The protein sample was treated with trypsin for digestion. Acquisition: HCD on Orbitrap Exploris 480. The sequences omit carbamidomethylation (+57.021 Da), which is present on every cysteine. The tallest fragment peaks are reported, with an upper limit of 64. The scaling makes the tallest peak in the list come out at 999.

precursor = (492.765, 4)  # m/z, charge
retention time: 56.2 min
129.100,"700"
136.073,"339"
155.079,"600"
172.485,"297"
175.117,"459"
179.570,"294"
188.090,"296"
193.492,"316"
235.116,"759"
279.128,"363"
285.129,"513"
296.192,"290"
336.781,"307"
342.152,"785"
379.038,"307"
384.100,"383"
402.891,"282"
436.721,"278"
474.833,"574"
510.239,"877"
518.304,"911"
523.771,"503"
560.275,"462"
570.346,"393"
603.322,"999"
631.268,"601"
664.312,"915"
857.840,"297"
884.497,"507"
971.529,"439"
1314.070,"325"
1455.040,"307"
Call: HFGPAPGVPHSHTKPFVR
Reliability: 0.99
Elemental formula: C92H134N28O21; Calculated mass: 1967.0278 Da; Matched intensity: 50%; Backbone bonds with an ion: 9 of 17; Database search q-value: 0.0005; Order not fixed by the main ion series: H1-F2, P4-A5, P6-G7, P9-H10, H12-K14, P15-V17
Assigned peaks:
129.100,"700" (?)
136.073,"339" (?)
155.079,"600" (int GP)
172.485,"297" (?)
175.117,"459" (y1)
179.570,"294" (?)
188.090,"296" (?)
193.492,"316" (?)
235.116,"759" (int PH)
279.128,"363" (?)
285.129,"513" (b2)
296.192,"290" (?)
336.781,"307" (?)
342.152,"785" (b3)
379.038,"307" (?)
384.100,"383" (?)
402.891,"282" (?)
436.721,"278" (?)
474.833,"574" (?)
510.239,"877" (b5)
518.304,"911" (y4)
523.771,"503" (?)
560.275,"462" (?)
570.346,"393" (?)
603.322,"999" (y10++)
631.268,"601" (?)
664.312,"915" (b7)
857.840,"297" (?)
884.497,"507" (y7)
971.529,"439" (y8)
1314.070,"325" (?)
1455.040,"307" (?)